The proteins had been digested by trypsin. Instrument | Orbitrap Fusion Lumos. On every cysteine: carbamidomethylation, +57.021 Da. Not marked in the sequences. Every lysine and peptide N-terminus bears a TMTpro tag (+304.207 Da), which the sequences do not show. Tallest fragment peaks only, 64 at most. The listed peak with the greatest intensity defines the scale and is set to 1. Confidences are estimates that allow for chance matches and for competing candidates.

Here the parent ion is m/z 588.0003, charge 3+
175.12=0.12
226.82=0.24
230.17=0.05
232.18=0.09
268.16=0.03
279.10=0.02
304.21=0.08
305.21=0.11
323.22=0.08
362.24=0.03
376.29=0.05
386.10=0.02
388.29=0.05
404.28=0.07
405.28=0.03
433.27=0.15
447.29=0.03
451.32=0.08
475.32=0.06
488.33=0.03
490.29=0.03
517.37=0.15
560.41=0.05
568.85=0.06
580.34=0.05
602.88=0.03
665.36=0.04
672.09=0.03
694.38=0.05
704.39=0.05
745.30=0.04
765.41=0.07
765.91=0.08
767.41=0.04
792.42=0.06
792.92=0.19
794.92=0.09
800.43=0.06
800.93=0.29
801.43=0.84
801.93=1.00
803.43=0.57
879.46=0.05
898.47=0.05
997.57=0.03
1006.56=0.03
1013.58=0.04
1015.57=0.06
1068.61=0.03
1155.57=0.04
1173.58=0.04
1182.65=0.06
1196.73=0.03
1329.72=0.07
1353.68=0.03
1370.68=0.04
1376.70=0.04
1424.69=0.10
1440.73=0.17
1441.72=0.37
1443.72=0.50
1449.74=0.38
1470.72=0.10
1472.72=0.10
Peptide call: QFNANFEKR
Certainty: probable
Molecular formula: C67[13C]14H126N18[15N]4O21 | Theoretical neutral mass: 1760.9819 Da | Mass error: -1.6 ppm | Share of listed intensity explained: 13%
Matched peaks:
175.12=0.12 [y1]
226.82=0.24 [?]
230.17=0.05 [?]
232.18=0.09 [?]
268.16=0.03 [?]
279.10=0.02 [?]
304.21=0.08 [y2²⁺]
305.21=0.11 [cleaved tag]
323.22=0.08 [?]
362.24=0.03 [?]
376.29=0.05 [?]
386.10=0.02 [?]
388.29=0.05 [?]
404.28=0.07 [?]
405.28=0.03 [a1]
433.27=0.15 [b1]
447.29=0.03 [?]
451.32=0.08 [?]
475.32=0.06 [?]
488.33=0.03 [?]
490.29=0.03 [y5-H2O²⁺]
517.37=0.15 [?]
560.41=0.05 [?]
568.85=0.06 [?]
580.34=0.05 [b2]
602.88=0.03 [?]
665.36=0.04 [y8²⁺]
672.09=0.03 [?]
694.38=0.05 [b3]
704.39=0.05 [?]
745.30=0.04 [?]
765.41=0.07 [b4]
765.91=0.08 [?]
767.41=0.04 [?]
792.42=0.06 [?]
792.92=0.19 [?]
794.92=0.09 [?]
800.43=0.06 [?]
800.93=0.29 [?]
801.43=0.84 [?]
801.93=1.00 [?]
803.43=0.57 [?]
879.46=0.05 [b5]
898.47=0.05 [?]
997.57=0.03 [y5]
1006.56=0.03 [?]
1013.58=0.04 [?]
1015.57=0.06 [?]
1068.61=0.03 [y6]
1155.57=0.04 [b7]
1173.58=0.04 [?]
1182.65=0.06 [y7]
1196.73=0.03 [?]
1329.72=0.07 [y8]
1353.68=0.03 [?]
1370.68=0.04 [?]
1376.70=0.04 [?]
1424.69=0.10 [?]
1440.73=0.17 [?]
1441.72=0.37 [?]
1443.72=0.50 [?]
1449.74=0.38 [?]
1470.72=0.10 [?]
1472.72=0.10 [?]